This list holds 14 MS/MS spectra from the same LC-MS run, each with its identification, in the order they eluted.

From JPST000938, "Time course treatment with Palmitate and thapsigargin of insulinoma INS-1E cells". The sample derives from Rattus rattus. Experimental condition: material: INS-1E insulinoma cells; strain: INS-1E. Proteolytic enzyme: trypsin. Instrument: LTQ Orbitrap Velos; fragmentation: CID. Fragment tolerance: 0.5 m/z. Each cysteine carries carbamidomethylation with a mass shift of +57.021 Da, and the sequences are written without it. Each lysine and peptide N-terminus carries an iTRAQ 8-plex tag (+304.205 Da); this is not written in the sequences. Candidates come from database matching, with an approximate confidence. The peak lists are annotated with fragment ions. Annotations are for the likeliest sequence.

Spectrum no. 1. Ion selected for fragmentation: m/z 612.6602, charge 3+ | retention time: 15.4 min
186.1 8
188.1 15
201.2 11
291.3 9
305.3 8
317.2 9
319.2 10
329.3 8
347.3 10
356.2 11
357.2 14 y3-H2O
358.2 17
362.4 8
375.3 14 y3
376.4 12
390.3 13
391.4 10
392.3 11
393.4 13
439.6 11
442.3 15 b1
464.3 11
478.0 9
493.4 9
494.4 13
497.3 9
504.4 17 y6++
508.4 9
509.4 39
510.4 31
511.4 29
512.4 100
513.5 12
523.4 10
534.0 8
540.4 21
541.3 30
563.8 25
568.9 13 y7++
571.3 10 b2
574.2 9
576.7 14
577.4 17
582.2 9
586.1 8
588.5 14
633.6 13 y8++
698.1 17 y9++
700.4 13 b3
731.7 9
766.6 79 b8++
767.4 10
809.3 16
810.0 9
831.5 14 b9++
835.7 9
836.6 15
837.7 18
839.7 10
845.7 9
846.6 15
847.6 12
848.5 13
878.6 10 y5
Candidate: HEEEEAKAER
Assignment confidence: firm
Precursor error: -2.6 ppm | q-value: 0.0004 | Neutral mass: 1834.959 Da

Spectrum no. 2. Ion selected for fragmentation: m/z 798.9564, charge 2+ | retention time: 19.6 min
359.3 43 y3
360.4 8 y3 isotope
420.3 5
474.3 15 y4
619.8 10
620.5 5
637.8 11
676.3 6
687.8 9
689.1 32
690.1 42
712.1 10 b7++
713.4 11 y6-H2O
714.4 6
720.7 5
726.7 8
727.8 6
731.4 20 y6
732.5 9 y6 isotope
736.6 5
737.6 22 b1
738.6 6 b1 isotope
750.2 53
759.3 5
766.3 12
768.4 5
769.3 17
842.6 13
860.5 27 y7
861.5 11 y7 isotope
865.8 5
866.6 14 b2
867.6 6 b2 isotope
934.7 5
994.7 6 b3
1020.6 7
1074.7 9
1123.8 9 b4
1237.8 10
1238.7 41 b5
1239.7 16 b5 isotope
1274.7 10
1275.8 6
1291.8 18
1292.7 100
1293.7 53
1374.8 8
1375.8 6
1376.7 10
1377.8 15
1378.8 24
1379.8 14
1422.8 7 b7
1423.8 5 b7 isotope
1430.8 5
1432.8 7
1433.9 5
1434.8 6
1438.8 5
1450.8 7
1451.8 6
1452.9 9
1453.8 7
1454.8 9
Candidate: KEQEDLAR
Assignment confidence: firm
Precursor error: -6.9 ppm | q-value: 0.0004 | Neutral mass: 1595.898 Da

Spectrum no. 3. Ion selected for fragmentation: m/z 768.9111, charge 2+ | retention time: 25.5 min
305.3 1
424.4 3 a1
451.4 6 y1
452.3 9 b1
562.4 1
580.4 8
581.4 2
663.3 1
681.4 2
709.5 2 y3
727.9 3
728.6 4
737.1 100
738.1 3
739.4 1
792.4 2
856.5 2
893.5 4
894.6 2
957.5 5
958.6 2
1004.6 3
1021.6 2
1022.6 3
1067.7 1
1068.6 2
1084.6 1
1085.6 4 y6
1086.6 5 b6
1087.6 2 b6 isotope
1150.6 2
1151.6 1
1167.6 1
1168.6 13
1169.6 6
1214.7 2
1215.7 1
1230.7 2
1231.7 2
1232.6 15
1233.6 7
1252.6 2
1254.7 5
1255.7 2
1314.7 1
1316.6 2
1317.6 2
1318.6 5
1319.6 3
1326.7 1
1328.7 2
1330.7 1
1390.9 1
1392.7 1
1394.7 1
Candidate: FQTM(+15.99)EEK
Assignment confidence: good
Precursor error: -2.5 ppm | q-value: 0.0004 | Neutral mass: 1535.808 Da

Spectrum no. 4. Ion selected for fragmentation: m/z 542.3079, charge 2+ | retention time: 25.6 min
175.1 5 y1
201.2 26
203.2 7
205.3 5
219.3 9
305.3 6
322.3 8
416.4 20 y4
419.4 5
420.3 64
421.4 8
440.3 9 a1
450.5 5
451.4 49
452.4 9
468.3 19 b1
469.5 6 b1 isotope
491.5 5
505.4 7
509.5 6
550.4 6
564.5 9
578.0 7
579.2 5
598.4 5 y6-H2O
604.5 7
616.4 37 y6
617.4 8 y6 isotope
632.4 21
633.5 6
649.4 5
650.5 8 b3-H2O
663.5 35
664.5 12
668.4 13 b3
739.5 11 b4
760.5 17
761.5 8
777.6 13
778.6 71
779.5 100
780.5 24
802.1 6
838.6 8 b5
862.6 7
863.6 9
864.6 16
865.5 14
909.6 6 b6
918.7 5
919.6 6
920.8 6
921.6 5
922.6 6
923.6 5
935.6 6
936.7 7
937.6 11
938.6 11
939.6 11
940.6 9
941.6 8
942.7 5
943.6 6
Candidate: YAEAVAR
Assignment confidence: good
Precursor error: -1.4 ppm | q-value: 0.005 | Neutral mass: 1082.601 Da

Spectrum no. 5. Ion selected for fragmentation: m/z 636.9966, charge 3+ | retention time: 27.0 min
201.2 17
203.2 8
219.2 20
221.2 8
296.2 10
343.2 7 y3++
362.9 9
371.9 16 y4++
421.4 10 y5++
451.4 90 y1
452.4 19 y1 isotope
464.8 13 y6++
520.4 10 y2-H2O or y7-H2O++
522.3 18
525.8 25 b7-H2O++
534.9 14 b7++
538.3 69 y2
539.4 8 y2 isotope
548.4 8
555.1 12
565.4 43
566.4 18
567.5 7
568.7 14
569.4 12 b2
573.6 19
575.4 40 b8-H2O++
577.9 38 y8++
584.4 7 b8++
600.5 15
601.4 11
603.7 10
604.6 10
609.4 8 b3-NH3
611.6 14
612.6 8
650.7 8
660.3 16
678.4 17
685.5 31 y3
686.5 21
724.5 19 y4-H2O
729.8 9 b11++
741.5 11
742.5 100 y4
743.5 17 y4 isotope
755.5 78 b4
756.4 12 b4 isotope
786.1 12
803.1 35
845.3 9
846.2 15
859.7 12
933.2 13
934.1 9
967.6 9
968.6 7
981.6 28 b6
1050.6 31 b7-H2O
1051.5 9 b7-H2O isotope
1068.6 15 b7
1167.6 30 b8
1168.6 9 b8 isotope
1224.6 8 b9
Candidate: TYGEPESVGM(+15.99)SK
Assignment confidence: firm
Precursor error: -4.2 ppm | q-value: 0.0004 | Neutral mass: 1907.968 Da

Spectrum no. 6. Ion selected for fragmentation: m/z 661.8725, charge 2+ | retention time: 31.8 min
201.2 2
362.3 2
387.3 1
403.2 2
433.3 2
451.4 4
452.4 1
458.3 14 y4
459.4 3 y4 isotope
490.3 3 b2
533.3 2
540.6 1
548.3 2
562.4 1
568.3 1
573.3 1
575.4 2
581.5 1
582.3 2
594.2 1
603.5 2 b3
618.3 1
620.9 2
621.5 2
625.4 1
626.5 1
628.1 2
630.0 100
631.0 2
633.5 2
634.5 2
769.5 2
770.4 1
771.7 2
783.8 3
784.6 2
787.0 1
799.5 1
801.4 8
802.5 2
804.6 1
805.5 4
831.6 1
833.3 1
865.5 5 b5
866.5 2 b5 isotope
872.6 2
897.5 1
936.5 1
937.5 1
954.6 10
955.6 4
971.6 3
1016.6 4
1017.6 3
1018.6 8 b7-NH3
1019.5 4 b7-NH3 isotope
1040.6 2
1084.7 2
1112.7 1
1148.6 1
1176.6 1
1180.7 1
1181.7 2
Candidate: GQIM(+15.99)DAVIR
Assignment confidence: good
Precursor error: -2.0 ppm | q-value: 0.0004 | Neutral mass: 1321.730 Da

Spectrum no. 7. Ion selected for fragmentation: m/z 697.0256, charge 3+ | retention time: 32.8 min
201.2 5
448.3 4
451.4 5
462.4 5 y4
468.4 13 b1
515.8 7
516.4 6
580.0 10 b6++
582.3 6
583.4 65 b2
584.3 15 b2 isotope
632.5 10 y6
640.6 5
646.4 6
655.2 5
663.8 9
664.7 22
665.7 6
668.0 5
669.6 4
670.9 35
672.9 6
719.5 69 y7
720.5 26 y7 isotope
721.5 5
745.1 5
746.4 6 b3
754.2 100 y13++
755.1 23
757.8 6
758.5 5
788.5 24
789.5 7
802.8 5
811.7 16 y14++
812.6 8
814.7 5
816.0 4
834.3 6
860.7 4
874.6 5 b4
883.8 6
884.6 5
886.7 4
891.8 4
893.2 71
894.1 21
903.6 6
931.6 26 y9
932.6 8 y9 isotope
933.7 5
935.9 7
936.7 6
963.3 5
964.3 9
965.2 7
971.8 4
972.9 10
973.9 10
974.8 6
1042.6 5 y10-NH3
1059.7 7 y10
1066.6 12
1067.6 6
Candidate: YDYQRQPDSGISSIR
Assignment confidence: firm
Precursor error: +0.3 ppm | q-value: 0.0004 | Neutral mass: 2088.055 Da

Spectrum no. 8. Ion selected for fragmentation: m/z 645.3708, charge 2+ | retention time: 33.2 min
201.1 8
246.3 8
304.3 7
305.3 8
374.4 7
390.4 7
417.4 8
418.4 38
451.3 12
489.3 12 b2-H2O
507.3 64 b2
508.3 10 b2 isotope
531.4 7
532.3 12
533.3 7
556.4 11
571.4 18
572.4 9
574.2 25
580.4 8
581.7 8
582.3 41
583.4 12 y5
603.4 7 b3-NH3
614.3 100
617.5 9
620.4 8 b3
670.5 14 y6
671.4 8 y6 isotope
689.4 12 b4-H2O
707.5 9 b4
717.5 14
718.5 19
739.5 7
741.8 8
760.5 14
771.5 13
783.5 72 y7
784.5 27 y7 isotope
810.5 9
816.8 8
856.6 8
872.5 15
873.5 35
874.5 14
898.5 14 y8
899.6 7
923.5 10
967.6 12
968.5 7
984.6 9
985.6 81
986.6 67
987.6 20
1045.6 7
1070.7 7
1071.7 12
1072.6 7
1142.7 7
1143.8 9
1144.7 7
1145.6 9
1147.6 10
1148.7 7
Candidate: SDISPLTPR
Assignment confidence: firm
Precursor error: -1.8 ppm | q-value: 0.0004 | Neutral mass: 1288.727 Da

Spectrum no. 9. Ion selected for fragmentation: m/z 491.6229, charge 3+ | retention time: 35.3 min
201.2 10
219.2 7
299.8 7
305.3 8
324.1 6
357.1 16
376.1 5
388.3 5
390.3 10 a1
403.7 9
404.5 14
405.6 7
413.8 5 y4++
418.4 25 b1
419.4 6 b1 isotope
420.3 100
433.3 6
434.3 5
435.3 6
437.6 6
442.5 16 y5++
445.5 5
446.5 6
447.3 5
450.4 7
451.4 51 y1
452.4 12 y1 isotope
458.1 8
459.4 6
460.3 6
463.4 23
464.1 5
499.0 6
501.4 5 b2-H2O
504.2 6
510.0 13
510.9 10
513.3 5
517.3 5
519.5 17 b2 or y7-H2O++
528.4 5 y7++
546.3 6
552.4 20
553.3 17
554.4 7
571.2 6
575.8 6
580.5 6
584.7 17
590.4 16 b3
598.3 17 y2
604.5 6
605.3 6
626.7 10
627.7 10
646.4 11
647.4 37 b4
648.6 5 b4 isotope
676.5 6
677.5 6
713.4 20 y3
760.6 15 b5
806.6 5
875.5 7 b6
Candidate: ITAGLDM(+15.99)K
Assignment confidence: firm
Precursor error: -4.1 ppm | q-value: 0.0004 | Neutral mass: 1471.847 Da

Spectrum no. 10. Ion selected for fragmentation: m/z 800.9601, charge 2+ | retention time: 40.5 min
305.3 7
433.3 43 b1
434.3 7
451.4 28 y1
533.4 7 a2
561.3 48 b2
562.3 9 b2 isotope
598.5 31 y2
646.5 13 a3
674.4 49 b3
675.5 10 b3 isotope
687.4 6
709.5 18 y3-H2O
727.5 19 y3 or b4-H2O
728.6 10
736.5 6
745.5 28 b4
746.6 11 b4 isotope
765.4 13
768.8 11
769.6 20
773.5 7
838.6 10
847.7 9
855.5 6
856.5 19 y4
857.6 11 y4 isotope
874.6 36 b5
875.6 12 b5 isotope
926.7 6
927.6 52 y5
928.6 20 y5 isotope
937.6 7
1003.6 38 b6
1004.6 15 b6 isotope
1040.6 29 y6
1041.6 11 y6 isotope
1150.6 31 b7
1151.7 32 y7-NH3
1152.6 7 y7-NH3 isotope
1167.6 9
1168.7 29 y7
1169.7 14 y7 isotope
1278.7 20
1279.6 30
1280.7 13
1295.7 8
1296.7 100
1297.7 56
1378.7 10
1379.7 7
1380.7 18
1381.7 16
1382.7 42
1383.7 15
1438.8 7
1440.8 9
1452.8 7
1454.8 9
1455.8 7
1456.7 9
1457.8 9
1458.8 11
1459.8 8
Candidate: QQIAEEFK
Assignment confidence: firm
Precursor error: -1.6 ppm | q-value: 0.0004 | Neutral mass: 1599.906 Da

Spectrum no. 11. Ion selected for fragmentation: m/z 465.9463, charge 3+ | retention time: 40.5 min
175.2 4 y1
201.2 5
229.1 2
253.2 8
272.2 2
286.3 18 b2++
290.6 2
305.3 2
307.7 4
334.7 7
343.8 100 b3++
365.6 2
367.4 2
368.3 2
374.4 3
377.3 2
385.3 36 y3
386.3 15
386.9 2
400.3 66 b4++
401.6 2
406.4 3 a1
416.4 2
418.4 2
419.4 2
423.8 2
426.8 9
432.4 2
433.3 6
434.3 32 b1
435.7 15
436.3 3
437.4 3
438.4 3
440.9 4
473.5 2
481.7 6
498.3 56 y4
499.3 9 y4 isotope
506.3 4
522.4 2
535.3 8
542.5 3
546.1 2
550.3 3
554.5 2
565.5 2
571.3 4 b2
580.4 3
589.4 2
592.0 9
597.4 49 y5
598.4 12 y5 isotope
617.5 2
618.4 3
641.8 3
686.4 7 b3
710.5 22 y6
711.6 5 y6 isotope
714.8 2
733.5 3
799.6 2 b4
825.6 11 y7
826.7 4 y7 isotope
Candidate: EHDLVLPIR
Assignment confidence: firm
Precursor error: -1.3 ppm | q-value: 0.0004 | Neutral mass: 1394.817 Da

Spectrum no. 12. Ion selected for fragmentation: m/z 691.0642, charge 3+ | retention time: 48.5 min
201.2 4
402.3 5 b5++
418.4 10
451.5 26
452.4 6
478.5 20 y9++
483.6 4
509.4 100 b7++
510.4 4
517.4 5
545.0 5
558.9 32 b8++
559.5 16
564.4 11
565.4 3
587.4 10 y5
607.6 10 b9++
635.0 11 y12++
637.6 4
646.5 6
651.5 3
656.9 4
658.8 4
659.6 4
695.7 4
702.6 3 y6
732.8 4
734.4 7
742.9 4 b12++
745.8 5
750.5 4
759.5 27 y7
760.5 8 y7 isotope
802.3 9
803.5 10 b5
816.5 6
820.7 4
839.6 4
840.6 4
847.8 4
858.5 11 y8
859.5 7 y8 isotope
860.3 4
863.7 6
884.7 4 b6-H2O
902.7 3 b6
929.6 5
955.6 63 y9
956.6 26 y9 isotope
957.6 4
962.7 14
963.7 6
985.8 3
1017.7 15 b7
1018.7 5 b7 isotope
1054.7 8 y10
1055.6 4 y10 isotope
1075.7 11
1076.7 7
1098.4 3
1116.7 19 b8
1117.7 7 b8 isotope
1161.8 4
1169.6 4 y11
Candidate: RTGAIVDVPVGDELLGR
Assignment confidence: firm
Precursor error: -1.6 ppm | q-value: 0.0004 | Neutral mass: 2070.171 Da

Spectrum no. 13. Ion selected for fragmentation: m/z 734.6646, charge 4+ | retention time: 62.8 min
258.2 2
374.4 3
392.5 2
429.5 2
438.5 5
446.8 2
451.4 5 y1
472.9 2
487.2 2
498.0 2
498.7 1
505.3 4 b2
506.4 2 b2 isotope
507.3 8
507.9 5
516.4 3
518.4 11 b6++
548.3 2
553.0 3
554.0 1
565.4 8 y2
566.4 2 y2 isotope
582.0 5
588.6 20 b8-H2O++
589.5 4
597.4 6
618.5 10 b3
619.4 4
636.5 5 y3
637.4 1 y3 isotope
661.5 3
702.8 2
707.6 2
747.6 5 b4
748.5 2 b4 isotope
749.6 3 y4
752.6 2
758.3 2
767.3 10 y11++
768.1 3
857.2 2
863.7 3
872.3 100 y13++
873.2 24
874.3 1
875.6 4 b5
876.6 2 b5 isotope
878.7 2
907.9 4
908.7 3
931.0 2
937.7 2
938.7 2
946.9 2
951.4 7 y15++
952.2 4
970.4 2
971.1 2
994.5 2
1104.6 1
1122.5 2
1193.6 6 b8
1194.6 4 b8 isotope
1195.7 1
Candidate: SLIEQCSAPLPPSIFLELANK
Assignment confidence: firm
Precursor error: -1.9 ppm | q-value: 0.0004 | Neutral mass: 2934.629 Da

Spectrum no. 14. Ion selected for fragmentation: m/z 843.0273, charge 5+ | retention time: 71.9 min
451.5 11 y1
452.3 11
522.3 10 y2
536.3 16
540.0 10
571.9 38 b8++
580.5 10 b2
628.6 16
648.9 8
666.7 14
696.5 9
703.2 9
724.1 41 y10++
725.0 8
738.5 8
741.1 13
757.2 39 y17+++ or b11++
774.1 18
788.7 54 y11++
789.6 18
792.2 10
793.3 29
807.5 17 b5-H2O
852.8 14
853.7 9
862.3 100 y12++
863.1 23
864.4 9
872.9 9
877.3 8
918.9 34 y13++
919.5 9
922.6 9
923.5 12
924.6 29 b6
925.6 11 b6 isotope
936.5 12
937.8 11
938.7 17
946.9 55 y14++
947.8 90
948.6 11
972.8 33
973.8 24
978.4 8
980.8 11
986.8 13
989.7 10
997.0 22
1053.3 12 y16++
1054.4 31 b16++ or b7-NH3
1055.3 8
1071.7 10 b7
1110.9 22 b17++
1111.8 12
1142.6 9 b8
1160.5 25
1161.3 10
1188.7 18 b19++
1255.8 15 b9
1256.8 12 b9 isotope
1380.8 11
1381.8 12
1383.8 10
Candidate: FQSSAVM(+15.99)ALQEACEAYLVGLFEDTNLCAIHAK
Assignment confidence: firm
Precursor error: +0.1 ppm | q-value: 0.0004 | Neutral mass: 4210.100 Da